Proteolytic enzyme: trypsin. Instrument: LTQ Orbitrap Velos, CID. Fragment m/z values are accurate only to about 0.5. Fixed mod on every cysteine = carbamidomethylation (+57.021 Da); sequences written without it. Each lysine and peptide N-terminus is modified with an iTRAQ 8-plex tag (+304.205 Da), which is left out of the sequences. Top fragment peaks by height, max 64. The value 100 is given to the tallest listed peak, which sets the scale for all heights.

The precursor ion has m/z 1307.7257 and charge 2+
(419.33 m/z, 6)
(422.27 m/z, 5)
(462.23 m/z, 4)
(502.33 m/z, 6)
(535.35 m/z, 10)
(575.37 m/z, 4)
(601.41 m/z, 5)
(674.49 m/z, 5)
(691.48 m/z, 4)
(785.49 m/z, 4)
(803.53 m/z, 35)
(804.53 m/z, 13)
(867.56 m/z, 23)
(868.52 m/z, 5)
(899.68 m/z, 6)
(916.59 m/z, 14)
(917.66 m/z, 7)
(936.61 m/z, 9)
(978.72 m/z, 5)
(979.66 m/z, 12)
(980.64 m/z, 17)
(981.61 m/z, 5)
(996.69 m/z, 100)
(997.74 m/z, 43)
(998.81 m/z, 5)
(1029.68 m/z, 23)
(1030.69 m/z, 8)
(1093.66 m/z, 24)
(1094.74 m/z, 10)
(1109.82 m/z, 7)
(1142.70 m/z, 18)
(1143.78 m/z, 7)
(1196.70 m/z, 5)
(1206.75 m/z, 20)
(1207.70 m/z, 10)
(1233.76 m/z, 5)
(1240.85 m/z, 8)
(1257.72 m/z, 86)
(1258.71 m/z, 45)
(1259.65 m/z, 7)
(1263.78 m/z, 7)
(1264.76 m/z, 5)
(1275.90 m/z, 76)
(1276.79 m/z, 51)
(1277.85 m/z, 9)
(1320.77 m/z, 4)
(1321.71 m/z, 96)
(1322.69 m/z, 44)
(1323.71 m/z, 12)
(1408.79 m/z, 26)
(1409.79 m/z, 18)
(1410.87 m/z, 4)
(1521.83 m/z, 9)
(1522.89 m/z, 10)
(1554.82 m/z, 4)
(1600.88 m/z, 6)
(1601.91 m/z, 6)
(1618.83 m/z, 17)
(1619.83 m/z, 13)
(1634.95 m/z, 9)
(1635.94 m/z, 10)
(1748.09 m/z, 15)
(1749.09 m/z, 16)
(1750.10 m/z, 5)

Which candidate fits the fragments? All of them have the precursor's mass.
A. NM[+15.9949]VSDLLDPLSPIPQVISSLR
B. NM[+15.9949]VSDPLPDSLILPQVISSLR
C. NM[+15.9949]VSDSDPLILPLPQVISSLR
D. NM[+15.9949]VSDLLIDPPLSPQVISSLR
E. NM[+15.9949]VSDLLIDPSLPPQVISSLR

(E)
The matched b and y ions number 13 for A, 7 for B, 8 for C, 15 for D and 18 for E.

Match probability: 99%
Peak assignments:
462.23,y4
575.37,y5
674.49,y6
899.68,y8
996.69,y9
1109.82,y10
1196.70,y11
1408.79,y13
1521.83,y14
1634.95,y15
1748.09,y16
419.33,b1
867.56,b5
980.64,b6
1093.66,b7
1206.75,b8
1321.71,b9
1618.83,b12
785.49,y7-NH3
978.72,y9-H2O
979.66,y9-NH3
1600.88,b12-H2O
868.52,b5 13C
981.61,b6 13C
997.74,y9 13C
1094.74,b7 13C
1207.70,b8 13C
1322.69,b9 13C
1409.79,y13 13C
1522.89,y14 13C
1619.83,b12 13C
1635.94,y15 13C
1749.09,y16 13C